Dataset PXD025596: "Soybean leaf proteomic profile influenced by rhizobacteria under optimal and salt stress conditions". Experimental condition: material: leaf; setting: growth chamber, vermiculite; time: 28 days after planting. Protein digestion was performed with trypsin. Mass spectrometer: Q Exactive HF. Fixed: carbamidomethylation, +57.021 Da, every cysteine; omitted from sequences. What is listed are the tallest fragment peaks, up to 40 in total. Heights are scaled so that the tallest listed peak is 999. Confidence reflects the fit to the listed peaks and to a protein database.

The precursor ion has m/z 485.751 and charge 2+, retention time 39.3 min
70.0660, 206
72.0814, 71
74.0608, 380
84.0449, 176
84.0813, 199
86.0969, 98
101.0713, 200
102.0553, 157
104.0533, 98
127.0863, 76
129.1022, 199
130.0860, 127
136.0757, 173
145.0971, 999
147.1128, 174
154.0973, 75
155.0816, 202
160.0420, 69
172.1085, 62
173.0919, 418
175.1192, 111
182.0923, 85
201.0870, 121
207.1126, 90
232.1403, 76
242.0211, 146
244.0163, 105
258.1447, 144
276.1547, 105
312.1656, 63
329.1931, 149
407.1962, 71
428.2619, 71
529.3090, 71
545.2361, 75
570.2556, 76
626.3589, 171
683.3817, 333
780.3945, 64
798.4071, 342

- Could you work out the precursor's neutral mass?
  Applying (m/z − 1.00728) × 2 yields 969.487 Da.

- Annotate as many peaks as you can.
  175.12 (y1) | 329.19 (y3) | 428.26 (y4) | 529.31 (y5) | 626.36 (y6) | 683.38 (y7) | 798.41 (y8) | 173.09 (b2) | 312.17 (y3-17) | 780.39 (y8-18) | 155.08 (b2-18) | 74.06 (a1) | 145.10 (a2) | 258.14 (internal TVG) | 70.07 (imm. P) | 72.08 (imm. V)

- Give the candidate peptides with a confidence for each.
  TADGPTVGPR
Match probability: 99%
Alternative assignments: -